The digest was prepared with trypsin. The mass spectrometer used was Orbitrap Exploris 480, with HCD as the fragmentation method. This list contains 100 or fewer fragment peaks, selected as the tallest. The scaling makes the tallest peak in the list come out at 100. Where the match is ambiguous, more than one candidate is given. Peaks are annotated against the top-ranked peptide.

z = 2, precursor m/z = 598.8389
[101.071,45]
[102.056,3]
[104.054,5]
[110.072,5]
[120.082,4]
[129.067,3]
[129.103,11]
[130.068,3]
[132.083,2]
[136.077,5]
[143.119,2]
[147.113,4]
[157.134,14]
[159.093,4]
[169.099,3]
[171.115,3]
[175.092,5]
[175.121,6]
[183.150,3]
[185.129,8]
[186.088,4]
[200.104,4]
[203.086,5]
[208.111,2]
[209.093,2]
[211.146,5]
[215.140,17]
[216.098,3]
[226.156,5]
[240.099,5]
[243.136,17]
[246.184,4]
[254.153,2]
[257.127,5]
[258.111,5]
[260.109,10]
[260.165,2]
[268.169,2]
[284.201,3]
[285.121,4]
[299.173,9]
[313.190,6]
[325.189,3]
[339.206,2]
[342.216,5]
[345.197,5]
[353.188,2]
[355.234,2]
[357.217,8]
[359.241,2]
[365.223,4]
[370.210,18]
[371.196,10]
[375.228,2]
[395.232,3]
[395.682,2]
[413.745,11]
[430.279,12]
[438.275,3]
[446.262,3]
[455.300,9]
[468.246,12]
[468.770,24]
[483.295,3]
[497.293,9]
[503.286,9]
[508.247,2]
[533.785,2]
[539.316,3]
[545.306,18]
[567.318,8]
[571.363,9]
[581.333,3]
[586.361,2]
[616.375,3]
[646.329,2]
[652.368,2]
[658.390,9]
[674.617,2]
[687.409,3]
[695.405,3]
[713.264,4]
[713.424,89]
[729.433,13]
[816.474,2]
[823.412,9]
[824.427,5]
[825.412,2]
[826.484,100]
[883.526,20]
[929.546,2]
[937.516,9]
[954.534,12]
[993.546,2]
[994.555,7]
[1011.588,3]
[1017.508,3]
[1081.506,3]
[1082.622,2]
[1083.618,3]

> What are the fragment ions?
- 175.121: y1
- 359.241: y3
- 430.279: y4
- 545.306: y5
- 658.390: y6
- 729.433: y7
- 365.223: y7²⁺
- 826.484: y8
- 413.745: y8²⁺
- 954.534: y9
- 243.136: b2
- 371.196: b3
- 468.246: b4
- 652.368: b6
- 342.216: y3-NH3
- 937.516: y9-NH3
- 468.770: y9-H2O²⁺
- 533.785: y10-NH3²⁺
- 353.188: b3-H2O
- 215.140: a2
- 581.333: internal-PAIDAI
- 101.071: immonium Q
- 102.056: immonium E

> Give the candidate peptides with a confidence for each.
  LEQPAIDAIAR (prob. 99%)
Likely co-fragmented peptide: LAQGIPLGAEVK, 2+, precursor 598.36. Ions: y1 147.113, b2 185.129, y2 246.184, b3 313.190, b4 370.210, y3 375.228, y4 446.262, b5 483.295, y5 503.286, y7 713.424, y9 883.526, y10 1011.588, y11 1082.622